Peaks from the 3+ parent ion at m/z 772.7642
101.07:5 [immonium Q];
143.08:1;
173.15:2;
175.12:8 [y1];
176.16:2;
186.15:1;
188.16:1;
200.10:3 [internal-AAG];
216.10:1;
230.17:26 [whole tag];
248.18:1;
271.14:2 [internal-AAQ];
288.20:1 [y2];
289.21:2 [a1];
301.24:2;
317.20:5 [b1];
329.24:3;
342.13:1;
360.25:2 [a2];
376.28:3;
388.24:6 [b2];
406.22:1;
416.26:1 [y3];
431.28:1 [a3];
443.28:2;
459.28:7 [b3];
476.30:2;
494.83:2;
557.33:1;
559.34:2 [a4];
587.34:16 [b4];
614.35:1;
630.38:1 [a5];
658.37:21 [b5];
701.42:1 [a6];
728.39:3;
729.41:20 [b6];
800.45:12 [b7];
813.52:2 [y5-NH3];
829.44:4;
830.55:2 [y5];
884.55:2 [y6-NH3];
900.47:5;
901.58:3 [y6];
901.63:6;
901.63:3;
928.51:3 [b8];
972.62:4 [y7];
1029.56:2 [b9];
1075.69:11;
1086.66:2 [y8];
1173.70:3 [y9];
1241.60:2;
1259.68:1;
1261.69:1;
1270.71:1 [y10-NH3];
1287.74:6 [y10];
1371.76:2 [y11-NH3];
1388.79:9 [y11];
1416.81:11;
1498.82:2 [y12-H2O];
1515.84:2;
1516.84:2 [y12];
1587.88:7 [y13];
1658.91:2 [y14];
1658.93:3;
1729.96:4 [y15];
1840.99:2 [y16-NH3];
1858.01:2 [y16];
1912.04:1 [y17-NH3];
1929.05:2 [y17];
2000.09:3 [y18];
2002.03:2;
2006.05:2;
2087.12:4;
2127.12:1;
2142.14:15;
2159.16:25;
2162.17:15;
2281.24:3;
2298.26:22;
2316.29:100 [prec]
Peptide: [TMT6plex]-SAAQAAAQTNSNAAGK[TMT6plex]QLR (firm)
Mods: a TMT 6/10/11-plex tag on the N-terminus and a TMT 6/10/11-plex tag on K16
Theoretical neutral mass: 2315.2711 Da
Precursor error: -0.2 ppm
Explained intensity: 65%
Organism: Homo sapiens

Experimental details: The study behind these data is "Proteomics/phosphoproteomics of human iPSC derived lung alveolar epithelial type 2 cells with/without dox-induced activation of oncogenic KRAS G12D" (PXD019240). organism=Homo sapiens. Digestion was done with trypsin. Tandem mass spectra were obtained on Q Exactive HF-X. Processing: isotope clusters collapsed and converted to charge 1; other peaks left as measured.